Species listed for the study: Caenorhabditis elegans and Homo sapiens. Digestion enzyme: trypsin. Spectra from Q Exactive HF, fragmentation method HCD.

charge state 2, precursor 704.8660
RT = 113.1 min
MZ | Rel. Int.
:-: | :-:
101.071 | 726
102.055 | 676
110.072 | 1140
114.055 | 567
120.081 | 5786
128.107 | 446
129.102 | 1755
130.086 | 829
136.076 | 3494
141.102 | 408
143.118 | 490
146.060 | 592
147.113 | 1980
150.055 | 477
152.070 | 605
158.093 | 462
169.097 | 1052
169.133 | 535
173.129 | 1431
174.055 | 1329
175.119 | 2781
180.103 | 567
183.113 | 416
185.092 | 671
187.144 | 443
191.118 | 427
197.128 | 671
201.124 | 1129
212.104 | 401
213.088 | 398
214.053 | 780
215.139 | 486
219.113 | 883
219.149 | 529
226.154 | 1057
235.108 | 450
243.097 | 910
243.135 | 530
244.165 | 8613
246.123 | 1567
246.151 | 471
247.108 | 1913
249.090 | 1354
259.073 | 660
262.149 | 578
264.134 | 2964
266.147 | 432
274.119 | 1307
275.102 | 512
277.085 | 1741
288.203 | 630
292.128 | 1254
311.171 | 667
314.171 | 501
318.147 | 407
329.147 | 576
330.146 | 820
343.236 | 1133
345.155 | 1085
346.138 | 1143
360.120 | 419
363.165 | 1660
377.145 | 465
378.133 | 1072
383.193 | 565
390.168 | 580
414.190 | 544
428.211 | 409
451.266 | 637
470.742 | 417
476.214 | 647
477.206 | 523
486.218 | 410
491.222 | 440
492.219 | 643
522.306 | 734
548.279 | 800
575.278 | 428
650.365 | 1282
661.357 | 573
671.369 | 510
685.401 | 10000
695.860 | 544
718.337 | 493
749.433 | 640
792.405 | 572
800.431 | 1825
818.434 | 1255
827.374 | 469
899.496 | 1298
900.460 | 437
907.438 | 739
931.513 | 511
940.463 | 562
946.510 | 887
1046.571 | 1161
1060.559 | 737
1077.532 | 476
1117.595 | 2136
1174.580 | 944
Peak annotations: [(175.119, "y1 +R"), (262.149, "y2 +S"), (685.401, "y6"), (800.431, "y7 +D"), (899.496, "y8 +V"), (1046.571, "y9 +F"), (1117.595, "y10 +A"), (292.128, "b2 +QY"), (363.165, "b3 +A"), (158.093, "y1-NH3"), (274.119, "b2-H2O"), (275.102, "b2-NH3"), (345.155, "b3-H2O"), (346.138, "b3-NH3"), (492.219, "b4-H2O"), (101.071, "a1"), (264.134, "a2"), (695.860, "prec-H2O(2+)"), (311.171, "internal-PNV"), (120.081, "immonium F"), (136.076, "immonium Y")]
Peptide call: QYAFVDPNVISR
Est. probability: 99%
Chemical formula: C64H97N17O19
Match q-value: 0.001
Source protein: TEP1-F (tep-1, Q7YTU0)
Position in protein: 1072-1083
Species: Caenorhabditis elegans
Observed mass: 1407.717 Da
Stretches of unproven order: Q1-Y2, P7-I10